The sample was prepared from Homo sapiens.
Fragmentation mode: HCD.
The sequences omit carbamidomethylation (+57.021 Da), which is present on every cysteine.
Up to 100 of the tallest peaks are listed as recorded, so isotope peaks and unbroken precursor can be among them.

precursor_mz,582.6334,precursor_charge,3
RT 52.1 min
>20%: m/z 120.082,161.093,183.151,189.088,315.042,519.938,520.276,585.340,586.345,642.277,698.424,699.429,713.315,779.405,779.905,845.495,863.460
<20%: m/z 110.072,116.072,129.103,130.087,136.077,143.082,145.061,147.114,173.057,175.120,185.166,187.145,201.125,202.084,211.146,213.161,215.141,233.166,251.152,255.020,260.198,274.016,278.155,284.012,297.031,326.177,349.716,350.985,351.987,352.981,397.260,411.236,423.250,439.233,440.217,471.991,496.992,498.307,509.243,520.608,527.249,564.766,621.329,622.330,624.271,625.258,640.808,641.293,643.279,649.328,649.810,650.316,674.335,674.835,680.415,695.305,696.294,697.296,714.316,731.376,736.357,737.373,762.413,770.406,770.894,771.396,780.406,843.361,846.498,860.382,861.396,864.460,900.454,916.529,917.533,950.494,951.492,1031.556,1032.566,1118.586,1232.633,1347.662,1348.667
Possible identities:
#1 TSPLDNSDAFLSTHLK (firm)
Modified residues: none
Elemental formula: C76H120N20O27
Calculated monoisotopic mass: 1744.8632 Da
Intensity explained: 64%
Bond coverage: 13 of 15
From protein: C3a anaphylatoxin chemotactic receptor (C3AR1, Q16581)
Precursor neutral mass: 1744.878 Da
Residues the ladder does not order: T1-S2, P3-L4
Labelled peaks: 110.072: imm. H; 120.082: imm. F; 129.103: y1-H2O; 130.087: y1-NH3; 147.114: y1; 161.093: a2; 183.151: int PL-CO; 189.088: b2; 201.125: int LS; 202.084: int NS; 211.146: int PL; 251.152: int HL; 260.198: y2; 349.716: y6^2+; 397.260: y3; 423.250: y7^2+; 439.233: int LSTH; 440.217: int PLDN; 498.307: y4; 519.938: y14^3+; 520.276: y14^3+ 13C; 520.608: y14^3+ 13C2; 527.249: int PLDNS; 585.340: y5; 586.345: y5 13C; 642.277: int PLDNSD; 643.279: int PLDNSD 13C; 674.335: y12^2+; 674.835: y12^2+ 13C; 680.415: y6-H2O; 698.424: y6; 699.429: y6 13C; 770.406: y14-H2O^2+; 770.894: y14-NH3^2+; 771.396: y14-NH3^2+ 13C; 779.405: y14^2+; 779.905: y14^2+ 13C; 780.406: y14^2+ 13C2; 845.495: y7; 846.498: y7 13C; 916.529: y8; 917.533: y8 13C; 1031.556: y9; 1032.566: y9 13C; 1118.586: y10; 1232.633: y11; 1347.662: y12; 1348.667: y12 13C